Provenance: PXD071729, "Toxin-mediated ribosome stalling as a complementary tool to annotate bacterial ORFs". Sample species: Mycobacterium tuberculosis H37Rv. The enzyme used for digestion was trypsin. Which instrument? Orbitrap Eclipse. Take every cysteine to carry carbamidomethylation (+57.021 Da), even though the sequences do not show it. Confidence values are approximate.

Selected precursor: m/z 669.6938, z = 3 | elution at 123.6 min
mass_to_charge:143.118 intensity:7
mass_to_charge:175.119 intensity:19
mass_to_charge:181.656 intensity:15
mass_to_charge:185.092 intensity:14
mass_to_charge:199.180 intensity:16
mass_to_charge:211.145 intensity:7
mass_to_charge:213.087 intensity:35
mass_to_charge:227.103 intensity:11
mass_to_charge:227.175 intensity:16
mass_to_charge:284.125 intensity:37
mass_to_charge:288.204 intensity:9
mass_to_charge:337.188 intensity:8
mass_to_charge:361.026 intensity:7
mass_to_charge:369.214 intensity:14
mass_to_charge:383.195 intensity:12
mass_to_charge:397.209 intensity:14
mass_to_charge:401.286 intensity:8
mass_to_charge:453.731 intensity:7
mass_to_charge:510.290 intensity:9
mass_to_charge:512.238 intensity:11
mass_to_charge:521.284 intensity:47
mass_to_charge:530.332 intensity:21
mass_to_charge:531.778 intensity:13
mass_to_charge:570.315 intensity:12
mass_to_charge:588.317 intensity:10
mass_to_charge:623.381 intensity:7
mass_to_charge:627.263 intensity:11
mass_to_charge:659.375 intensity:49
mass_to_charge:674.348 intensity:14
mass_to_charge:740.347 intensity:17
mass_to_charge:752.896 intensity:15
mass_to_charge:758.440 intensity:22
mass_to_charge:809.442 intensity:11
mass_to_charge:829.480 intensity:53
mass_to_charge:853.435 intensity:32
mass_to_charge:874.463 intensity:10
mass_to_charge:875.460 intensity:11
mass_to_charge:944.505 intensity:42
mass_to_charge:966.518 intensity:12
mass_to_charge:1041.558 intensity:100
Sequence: LLLDDPEGIPDAVEELLR
Confidence in the match: 0.99
Mods: none; Share of listed intensity explained: 76%; Bonds covered: 12 of 17; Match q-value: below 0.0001; Measured neutral mass: 2006.060 Da
Labelled peaks: 175.119 y1, 185.092 internal DP-CO, 199.180 a2, 211.145 internal IP, 213.087 internal DP, 227.103 internal PE, 227.175 b2, 284.125 internal PEG, 288.204 y2, 383.195 internal GIPD, 397.209 internal PEGI, 401.286 y3, 512.238 internal PDAVE, 521.284 y9 2+, 530.332 y4, 570.315 b5, 659.375 y5, 758.440 y6, 829.480 y7, 853.435 b8, 944.505 y8, 966.518 b9, 1041.558 y9